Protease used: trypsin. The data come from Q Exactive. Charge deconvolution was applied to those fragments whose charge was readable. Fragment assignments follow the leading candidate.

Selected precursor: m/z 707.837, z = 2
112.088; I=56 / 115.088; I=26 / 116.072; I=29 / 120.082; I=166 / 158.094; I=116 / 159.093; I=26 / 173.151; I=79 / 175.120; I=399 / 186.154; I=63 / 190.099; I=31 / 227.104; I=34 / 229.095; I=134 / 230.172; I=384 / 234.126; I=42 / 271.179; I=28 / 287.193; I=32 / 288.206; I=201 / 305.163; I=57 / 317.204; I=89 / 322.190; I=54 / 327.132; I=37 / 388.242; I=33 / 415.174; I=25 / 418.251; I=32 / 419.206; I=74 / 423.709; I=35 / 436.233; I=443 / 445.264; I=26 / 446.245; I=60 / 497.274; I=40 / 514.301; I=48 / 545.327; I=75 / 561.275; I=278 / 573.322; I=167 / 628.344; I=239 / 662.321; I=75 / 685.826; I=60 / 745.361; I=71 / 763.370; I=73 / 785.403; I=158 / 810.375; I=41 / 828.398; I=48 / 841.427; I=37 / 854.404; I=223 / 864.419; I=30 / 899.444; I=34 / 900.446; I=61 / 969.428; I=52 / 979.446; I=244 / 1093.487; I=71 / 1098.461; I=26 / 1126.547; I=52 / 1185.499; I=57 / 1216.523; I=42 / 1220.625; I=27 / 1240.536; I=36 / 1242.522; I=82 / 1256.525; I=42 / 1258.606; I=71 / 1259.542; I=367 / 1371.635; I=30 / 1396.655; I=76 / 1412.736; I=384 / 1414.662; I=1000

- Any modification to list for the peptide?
  Yes, record a TMT 6/10/11-plex tag on the N-terminus.

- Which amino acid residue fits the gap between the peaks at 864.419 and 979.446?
  Peak-to-peak difference 115.027; matches aspartate (D), residue mass 115.027.

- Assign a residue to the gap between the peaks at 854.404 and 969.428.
  The step is 115.024; aspartate (D) has residue mass 115.027 and matches it.

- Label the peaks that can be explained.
  p at 1414.662, y3 at 436.233, y1 at 175.120, cleaved tag at 230.172, b3 at 561.275, b7 at 979.446, y7 at 854.404, imm(F) at 120.082, y1-NH3 at 158.094, b1 at 317.204, b4 at 662.321, y3-NH3 at 419.206, b5 at 763.370, b5-H2O at 745.361, b8 at 1093.487, b2 at 446.245, y2-NH3 at 305.163, imm(R-NH3) at 112.088, y2 at 322.190, y8 at 969.428, a2 at 418.251, b6 at 864.419, y9 at 1098.461

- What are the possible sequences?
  {"[+229.1629]-SEDTTTDNFR": 0.99}

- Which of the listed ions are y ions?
  y1, y2, y3, y7, y8 and y9.

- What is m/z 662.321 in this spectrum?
  Assignment for m/z 662.321: b4, i.e. the first 4 residues (SEDT), charge 1+.